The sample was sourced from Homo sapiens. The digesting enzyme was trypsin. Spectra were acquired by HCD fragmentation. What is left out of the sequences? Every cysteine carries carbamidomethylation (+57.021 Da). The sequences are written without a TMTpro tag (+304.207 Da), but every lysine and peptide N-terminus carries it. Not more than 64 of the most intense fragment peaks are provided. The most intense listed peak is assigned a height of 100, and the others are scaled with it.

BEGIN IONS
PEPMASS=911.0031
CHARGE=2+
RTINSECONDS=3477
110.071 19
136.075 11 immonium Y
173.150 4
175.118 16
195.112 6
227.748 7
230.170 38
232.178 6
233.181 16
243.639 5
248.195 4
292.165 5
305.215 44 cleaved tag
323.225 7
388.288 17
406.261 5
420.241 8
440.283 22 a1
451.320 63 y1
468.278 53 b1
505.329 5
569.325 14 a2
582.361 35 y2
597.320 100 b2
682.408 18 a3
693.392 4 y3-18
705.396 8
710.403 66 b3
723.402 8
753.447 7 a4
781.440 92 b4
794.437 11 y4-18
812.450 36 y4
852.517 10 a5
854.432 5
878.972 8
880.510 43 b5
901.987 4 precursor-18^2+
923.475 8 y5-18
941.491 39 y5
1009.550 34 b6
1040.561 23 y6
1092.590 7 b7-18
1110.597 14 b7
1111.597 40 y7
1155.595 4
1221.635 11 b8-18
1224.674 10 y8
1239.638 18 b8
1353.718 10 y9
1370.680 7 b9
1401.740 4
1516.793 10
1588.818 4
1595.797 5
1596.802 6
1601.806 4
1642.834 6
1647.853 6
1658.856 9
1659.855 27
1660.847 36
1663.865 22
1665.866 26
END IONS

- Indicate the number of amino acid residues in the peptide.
  Length: 10 residues.

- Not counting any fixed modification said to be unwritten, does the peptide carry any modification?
  No, nothing to report.

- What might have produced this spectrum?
  YEIAVETEMK, probability 0.99

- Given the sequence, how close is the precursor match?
  Calculated m/z 911.0016 implies an error of +1.6 ppm.

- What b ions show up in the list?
  b1, b2, b3, b4, b5, b6, b7, b8 and b9.